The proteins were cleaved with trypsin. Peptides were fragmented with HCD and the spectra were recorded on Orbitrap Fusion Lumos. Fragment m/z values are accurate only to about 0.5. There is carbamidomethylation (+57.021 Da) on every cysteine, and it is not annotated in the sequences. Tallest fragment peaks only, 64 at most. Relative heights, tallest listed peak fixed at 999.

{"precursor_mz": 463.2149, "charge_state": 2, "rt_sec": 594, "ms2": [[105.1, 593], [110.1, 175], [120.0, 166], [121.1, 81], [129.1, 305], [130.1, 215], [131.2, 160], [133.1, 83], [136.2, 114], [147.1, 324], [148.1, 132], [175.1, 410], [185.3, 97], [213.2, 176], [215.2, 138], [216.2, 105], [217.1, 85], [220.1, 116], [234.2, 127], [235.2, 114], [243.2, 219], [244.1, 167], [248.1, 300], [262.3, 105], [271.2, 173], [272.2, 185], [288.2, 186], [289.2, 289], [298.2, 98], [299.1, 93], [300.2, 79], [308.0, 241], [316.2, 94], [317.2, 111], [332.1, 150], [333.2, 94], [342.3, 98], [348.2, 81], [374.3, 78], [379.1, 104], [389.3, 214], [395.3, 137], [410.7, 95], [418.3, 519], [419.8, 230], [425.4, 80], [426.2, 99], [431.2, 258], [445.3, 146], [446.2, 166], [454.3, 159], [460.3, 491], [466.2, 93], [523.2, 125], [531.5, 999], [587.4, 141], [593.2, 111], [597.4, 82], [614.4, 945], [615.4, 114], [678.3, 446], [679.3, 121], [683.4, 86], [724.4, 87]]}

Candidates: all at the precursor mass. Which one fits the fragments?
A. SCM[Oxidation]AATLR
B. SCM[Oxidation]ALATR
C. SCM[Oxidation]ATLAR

A

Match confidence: secure, 99%
Peaks accounted for:
| m/z | ion |
|---|---|
| 175.1 | y1 |
| 220.1 | a2 |
| 248.1 | b2 |
| 271.2 | y2-NH3 |
| 288.2 | y2 |
| 389.3 | y3 |
| 395.3 | b3 |
| 419.8 | y7²⁺ |
| 454.3 | precursor-H2O²⁺ |
| 460.3 | y4 |
| 466.2 | b4 |
| 531.5 | y5 |
| 678.3 | y6 |
| 679.3 | y6 isotope |